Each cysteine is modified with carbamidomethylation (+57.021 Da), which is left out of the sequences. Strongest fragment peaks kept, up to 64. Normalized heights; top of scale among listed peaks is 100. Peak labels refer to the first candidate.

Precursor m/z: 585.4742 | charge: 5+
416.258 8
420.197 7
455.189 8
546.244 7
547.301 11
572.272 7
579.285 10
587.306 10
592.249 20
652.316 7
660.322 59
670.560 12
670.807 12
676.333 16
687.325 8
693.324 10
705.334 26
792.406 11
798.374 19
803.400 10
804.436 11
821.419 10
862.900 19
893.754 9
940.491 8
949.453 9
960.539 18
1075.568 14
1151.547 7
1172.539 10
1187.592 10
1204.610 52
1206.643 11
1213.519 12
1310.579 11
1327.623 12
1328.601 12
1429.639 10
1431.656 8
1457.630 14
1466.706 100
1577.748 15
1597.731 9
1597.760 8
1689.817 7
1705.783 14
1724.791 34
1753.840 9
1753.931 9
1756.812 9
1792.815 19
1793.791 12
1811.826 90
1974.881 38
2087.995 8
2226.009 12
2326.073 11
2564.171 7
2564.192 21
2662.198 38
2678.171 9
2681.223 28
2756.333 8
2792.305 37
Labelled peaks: y3 (416.258); int. DTHT (455.189); y4 (547.301); y10^2+ (660.322); y5 (676.333); y12^2+ (798.374); y6 (804.436); y13^2+ (862.900); y21^3+ (893.754); b8 (949.453); y7 (960.539); y8 (1075.568); y9-17 (1187.592); y9 (1204.610); b11-18 (1310.579); b11 (1328.601); a12 (1429.639); b12 (1457.630); y11 (1466.706); y12-18 (1577.748); y13 (1724.791); y14-18 (1793.791); y14 (1811.826); y15 (1974.881); y16 (2087.995); y18 (2326.073); y20 (2564.192); y21-17 (2662.198); y22 (2792.305)
Interpretation: MIDTHTHLYSEEFDEDRKEMIQR
Estimated probability: 99%
Next best: none in contention
Modified residues: none | Formula: C124H191N35O43S2 | Bond coverage: 18 of 22 | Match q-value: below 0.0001

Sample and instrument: The biological material was derived from Chryseobacterium nematophagum. Experimental condition: material: culture supernatant (secreted proteins); time: overnight culture; extract: TCA precipitation. Protease: trypsin. Instrument for these spectra: timsTOF HT.